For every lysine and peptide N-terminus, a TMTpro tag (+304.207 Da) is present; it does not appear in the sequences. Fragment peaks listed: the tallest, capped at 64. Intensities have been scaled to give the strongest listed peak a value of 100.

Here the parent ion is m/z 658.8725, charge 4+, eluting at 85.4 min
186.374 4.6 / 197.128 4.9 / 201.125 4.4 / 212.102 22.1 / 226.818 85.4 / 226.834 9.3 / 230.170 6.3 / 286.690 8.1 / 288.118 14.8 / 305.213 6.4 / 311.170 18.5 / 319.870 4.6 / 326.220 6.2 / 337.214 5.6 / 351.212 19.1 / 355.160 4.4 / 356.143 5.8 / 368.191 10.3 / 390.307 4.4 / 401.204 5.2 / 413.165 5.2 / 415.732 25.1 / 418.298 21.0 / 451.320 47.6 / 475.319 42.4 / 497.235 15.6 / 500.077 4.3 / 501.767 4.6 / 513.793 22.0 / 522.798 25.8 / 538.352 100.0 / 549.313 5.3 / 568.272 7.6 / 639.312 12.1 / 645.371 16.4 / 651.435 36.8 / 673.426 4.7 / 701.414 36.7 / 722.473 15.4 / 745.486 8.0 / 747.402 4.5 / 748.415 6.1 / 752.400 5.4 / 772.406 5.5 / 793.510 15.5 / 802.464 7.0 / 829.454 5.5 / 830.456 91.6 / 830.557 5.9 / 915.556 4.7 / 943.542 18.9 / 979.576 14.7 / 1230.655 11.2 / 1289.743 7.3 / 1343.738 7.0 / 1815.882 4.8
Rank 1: LGPEEITADIPNVGEAALSK
Posterior probability: 99%
Not ruled out: none in contention
Formula: C104[13C]14H196N24[15N]4O38
Bonds covered: 13 of 19
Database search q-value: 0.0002
Precursor neutral mass: 2631.461 Da
Stretches of unproven order: P3-E4, T7-D9, P11-V13, G14-E15
Explained peaks: 201.125 internal-LS, 212.102 internal-PN, 288.118 internal-TAD, 305.213 whole tag, 311.170 internal-PNV, 326.220 y3++, 356.143 internal-PEE, 368.191 internal-PNVG, 390.307 a1, 401.204 internal-ITAD, 413.165 internal-GPEE, 418.298 b1, 451.320 y1, 475.319 b2, 497.235 internal-PNVGE, 538.352 y2, 568.272 internal-PNVGEA, 645.371 y10++, 651.435 y3, 701.414 b4, 722.473 y4, 793.510 y5, 802.464 a5, 830.456 b5, 943.542 b6, 979.576 y7, 1230.655 b9, 1289.743 y10, 1343.738 b10

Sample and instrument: The proteins had been digested by trypsin. Source instrument: Orbitrap Fusion Lumos.